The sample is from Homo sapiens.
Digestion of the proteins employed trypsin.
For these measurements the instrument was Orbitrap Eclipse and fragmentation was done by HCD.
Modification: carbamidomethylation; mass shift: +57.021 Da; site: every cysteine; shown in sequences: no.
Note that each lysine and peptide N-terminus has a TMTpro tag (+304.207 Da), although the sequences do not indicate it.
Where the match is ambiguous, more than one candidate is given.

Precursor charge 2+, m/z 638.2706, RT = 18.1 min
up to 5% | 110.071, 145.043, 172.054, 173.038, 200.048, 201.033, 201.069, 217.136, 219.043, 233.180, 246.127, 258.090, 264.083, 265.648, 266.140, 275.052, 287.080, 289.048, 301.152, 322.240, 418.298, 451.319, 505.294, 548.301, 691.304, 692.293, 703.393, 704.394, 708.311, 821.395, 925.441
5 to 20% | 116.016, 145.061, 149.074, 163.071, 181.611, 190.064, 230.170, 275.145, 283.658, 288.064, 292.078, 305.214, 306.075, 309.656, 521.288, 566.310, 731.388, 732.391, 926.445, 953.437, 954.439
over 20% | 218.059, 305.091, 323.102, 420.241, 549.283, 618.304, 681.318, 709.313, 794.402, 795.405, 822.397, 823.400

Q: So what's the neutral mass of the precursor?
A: Using (m/z − 1.00728) × 2, the mass is 1274.527 Da.

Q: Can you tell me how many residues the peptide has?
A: The peptide is 8 residues long.

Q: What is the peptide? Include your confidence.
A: DECLMCGS, 99%

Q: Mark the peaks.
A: [(145.061, "y2-H2O"), (163.071, "y2"), (190.064, "internal CG-CO"), (218.059, "internal CG"), (264.083, "internal MC-CO"), (292.078, "internal MC"), (305.091, "y3-H2O"), (305.214, "tag ion"), (323.102, "y3"), (420.241, "b1"), (521.288, "a2"), (549.283, "b2"), (681.318, "a3"), (691.304, "b3-H2O"), (709.313, "b3"), (794.402, "a4"), (822.397, "b4"), (925.441, "a5"), (953.437, "b5")]

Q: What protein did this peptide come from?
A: Ribonucleoside-diphosphate reductase large subunit (RRM1, P23921), residues 785 to 792.

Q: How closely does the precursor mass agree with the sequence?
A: Since the calculated m/z is 638.2706, the error works out to 0.0 ppm.